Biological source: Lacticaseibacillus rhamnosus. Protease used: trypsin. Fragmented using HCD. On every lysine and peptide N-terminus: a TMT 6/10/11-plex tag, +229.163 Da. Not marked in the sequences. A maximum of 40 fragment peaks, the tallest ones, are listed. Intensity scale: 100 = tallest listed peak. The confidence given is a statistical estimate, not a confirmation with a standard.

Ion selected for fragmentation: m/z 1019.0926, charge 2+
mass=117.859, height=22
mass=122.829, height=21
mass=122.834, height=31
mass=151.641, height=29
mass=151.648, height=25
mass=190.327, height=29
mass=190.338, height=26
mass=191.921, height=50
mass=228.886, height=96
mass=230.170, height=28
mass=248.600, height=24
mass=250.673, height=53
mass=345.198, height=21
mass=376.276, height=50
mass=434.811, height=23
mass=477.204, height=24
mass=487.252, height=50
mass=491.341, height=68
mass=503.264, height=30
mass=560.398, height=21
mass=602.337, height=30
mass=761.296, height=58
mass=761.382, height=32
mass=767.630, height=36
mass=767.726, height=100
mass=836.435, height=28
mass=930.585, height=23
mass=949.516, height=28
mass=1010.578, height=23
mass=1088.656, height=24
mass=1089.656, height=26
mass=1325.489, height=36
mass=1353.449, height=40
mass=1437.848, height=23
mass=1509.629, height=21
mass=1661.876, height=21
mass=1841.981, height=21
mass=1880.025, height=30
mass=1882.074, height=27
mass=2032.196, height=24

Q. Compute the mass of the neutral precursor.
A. 2036.171 Da. Working: subtract the proton mass 1.00728 from the m/z, then multiply by 2.

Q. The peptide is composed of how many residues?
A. Residue count: 15.

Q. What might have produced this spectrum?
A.
- N[+0.9840]GTVAYLASEQILAK (confident)

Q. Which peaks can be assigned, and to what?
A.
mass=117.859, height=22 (unassigned)
mass=122.829, height=21 (unassigned)
mass=122.834, height=31 (unassigned)
mass=151.641, height=29 (unassigned)
mass=151.648, height=25 (unassigned)
mass=190.327, height=29 (unassigned)
mass=190.338, height=26 (unassigned)
mass=191.921, height=50 (unassigned)
mass=228.886, height=96 (unassigned)
mass=230.170, height=28 (whole tag)
mass=248.600, height=24 (unassigned)
mass=250.673, height=53 (unassigned)
mass=345.198, height=21 (b1)
mass=376.276, height=50 (y1)
mass=434.811, height=23 (unassigned)
mass=477.204, height=24 (unassigned)
mass=487.252, height=50 (unassigned)
mass=491.341, height=68 (unassigned)
mass=503.264, height=30 (b3)
mass=560.398, height=21 (y3)
mass=602.337, height=30 (b4)
mass=761.296, height=58 (unassigned)
mass=761.382, height=32 (unassigned)
mass=767.630, height=36 (unassigned)
mass=767.726, height=100 (unassigned)
mass=836.435, height=28 (b6)
mass=930.585, height=23 (y6)
mass=949.516, height=28 (b7)
mass=1010.578, height=23 (prec-17^2+)
mass=1088.656, height=24 (y8)
mass=1089.656, height=26 (y8 iso1)
mass=1325.489, height=36 (unassigned)
mass=1353.449, height=40 (unassigned)
mass=1437.848, height=23 (unassigned)
mass=1509.629, height=21 (unassigned)
mass=1661.876, height=21 (b14)
mass=1841.981, height=21 (unassigned)
mass=1880.025, height=30 (unassigned)
mass=1882.074, height=27 (unassigned)
mass=2032.196, height=24 (unassigned)

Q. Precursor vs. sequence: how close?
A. Calculated m/z: 1019.0853; error: +7.2 ppm.

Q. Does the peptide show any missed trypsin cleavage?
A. No, none.